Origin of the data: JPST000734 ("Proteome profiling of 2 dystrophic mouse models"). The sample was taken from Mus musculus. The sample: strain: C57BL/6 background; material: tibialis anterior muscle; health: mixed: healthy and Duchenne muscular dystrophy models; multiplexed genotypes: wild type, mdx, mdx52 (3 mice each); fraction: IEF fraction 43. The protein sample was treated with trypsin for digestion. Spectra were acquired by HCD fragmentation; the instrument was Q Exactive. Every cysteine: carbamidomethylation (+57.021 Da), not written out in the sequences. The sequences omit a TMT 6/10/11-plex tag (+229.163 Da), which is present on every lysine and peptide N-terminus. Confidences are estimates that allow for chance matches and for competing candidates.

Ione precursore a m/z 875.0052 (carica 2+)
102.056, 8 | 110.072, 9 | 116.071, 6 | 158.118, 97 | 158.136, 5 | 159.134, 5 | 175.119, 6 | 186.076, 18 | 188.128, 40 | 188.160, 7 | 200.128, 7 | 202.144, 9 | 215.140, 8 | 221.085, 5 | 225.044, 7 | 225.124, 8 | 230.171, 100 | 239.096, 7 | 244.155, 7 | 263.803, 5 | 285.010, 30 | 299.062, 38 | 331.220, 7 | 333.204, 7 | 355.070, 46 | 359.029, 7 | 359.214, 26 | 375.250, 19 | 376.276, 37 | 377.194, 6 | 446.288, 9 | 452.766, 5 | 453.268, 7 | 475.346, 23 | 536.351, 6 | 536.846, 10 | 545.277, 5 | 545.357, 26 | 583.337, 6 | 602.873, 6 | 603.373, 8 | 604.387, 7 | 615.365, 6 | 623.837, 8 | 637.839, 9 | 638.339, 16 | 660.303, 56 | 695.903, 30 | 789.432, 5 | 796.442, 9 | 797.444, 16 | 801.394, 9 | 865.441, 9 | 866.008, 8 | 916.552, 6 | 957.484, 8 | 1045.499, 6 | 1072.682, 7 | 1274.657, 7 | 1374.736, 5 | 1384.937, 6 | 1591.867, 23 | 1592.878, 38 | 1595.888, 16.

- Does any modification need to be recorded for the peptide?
  No, there is none to report.

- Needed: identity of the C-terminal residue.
  Lysine (K)

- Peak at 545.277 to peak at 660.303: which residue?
  The difference is 115.026, which corresponds to aspartate (D), residue mass 115.027.

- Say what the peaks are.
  [(376.276, "y1"), (475.346, "y2"), (604.387, "y3"), (545.357, "y5(2+)"), (602.873, "y6(2+)"), (695.903, "y8(2+)"), (359.214, "b1"), (545.277, "b3"), (660.303, "b4"), (1274.657, "b7"), (637.839, "b7(2+)"), (1072.682, "y5-NH3"), (536.351, "y5-H2O(2+)"), (536.846, "y5-NH3(2+)"), (331.220, "a1"), (866.008, "precursor-H2O(2+)"), (615.365, "QKE internal"), (102.056, "imm. E"), (230.171, "tag ion"), (603.373, "y6(2+) 13C")]

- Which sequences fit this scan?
  EGEDQKEVK
Match confidence: 0.98

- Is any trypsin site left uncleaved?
  The missed-cleavage count is 1, with no cut after K6.

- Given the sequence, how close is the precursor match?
  The calculated m/z is 875.0035, so the error is +1.9 ppm.

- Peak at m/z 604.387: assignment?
  The peak at m/z 604.387 is the ion y3, which here means the last 3 residues (EVK), charge 1+.